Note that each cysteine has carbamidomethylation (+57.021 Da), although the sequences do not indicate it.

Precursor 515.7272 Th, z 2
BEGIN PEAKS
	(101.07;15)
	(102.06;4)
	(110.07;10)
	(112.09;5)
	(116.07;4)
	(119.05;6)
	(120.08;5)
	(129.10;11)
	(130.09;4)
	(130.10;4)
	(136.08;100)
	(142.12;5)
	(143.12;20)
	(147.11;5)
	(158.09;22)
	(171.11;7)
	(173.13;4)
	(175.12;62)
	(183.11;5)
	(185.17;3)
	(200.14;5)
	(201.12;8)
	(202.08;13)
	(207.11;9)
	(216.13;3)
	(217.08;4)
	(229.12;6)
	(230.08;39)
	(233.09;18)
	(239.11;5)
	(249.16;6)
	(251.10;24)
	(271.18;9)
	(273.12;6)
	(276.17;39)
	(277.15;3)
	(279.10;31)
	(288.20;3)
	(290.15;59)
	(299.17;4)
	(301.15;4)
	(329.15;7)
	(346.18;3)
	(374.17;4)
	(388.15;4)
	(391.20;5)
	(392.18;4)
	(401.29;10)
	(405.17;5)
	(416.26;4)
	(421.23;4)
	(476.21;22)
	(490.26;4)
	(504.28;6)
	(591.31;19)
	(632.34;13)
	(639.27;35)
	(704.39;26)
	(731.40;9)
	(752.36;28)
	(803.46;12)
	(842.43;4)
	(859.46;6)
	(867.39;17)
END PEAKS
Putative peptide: YDLYADDR
Posterior probability: 99%
Not ruled out: none
Mass error: -0.5 ppm
Matched intensity: 53%
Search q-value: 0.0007
Order not shown by the fragments: none
Explained peaks:
m/z 112.09: immonium R-NH3
m/z 136.08: immonium Y
m/z 158.09: y1-NH3
m/z 175.12: y1
m/z 201.12: internal DL-CO
m/z 229.12: internal DL
m/z 249.16: internal LY-CO
m/z 251.10: a2
m/z 273.12: y2-NH3
m/z 277.15: internal LY
m/z 279.10: b2
m/z 290.15: y2
m/z 374.17: b3-H2O
m/z 388.15: y3-NH3
m/z 392.18: b3
m/z 405.17: y3
m/z 476.21: y4
m/z 639.27: y5
m/z 752.36: y6
m/z 867.39: y7

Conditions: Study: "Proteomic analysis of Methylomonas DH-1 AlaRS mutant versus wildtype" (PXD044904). Taxonomy: Methylomonas sp. Sample conditions: strain: DH-1; material: cells; medium: nitrate mineral salts medium with 20% methane. The protein sample was treated with trypsin for digestion. Fragmentation: HCD; instrument: Q Exactive Plus.